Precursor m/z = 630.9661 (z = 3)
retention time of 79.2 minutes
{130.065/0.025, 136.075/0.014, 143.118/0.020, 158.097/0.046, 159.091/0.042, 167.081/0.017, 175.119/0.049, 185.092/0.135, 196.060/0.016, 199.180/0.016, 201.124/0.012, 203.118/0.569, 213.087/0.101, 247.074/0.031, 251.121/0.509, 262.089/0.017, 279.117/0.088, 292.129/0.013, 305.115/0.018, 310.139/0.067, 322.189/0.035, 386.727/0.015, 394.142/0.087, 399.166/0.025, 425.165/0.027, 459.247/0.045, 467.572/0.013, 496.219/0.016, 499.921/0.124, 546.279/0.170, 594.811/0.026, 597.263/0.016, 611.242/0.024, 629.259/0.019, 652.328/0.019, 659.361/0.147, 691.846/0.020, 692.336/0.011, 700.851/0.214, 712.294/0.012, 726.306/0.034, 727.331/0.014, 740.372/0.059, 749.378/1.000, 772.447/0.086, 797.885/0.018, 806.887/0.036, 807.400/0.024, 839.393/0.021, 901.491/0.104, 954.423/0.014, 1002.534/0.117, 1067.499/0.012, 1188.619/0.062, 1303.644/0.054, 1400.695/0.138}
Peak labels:
| m/z | ion |
|---|---|
| 175.119 | y1 |
| 322.189 | y2 |
| 459.247 | y3 |
| 546.279 | y4 |
| 659.361 | y5 |
| 772.447 | y6 |
| 386.727 | y6 2+ |
| 901.491 | y7 |
| 1002.534 | y8 |
| 1188.619 | y9 |
| 594.811 | y9 2+ |
| 1303.644 | y10 |
| 652.328 | y10 2+ |
| 1400.695 | y11 |
| 700.851 | y11 2+ |
| 749.378 | y12 2+ |
| 499.921 | y12 3+ |
| 806.887 | y13 2+ |
| 279.117 | b2 |
| 394.142 | b3 |
| 691.846 | y11-H2O 2+ |
| 692.336 | y11-NH3 2+ |
| 740.372 | y12-H2O 2+ |
| 797.885 | y13-H2O 2+ |
| 251.121 | a2 |
| 185.092 | DP-CO internal |
| 201.124 | LS internal |
| 213.087 | DP internal |
| 247.074 | MD internal |
| 310.139 | DPP internal |
| 399.166 | PDW internal |
| 425.165 | DPPD internal |
| 496.219 | PPDW internal |
| 597.263 | PPDWT internal |
| 629.259 | PDWTE internal |
| 726.306 | PPDWTE internal |
| 159.091 | imm W |
Proposed peptides:
1. FMDPPDWTEILSHFR	firm
PTMs: none | Precursor error: -0.3 ppm | Cleavages seen: 13 of 14 | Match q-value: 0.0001

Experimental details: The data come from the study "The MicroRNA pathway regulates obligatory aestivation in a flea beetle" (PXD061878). Source organism: Psylliodes chrysocephalus. Experimental condition: material: whole body, adult females (pool of 4). The proteins were cleaved with trypsin. Acquired on Q Exactive with HCD.